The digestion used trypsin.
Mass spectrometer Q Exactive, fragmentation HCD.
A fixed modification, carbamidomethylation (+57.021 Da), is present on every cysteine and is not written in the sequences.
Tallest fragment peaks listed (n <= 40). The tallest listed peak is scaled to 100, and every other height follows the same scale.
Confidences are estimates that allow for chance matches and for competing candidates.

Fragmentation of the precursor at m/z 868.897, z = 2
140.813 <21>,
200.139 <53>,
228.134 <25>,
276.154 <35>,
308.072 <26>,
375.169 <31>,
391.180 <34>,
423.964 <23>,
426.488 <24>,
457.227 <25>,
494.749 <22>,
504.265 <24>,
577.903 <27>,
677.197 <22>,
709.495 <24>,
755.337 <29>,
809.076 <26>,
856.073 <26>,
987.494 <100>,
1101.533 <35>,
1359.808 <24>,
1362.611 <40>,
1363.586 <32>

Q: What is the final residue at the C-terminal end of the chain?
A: That is lysine (K).

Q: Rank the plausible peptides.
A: NLM[+15.9949]CTNPSAEVIDEK
Match confidence: secure

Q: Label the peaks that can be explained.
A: 200.139 a2; 228.134 b2; 276.154 y2; 308.072 int. M[+15.9949]C; 375.169 b3; 391.180 y3; 457.227 int. EVID; 504.265 y4; 755.337 y13++; 987.494 y9; 1101.533 y10; 1362.611 y12

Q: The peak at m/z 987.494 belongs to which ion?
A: That peak, m/z 987.494, is y9: the last 9 residues (PSAEVIDEK), charge 1+.

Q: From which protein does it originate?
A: Glycine cleavage system P protein (LOC112293875, A9RLL8), residues 1019 to 1033.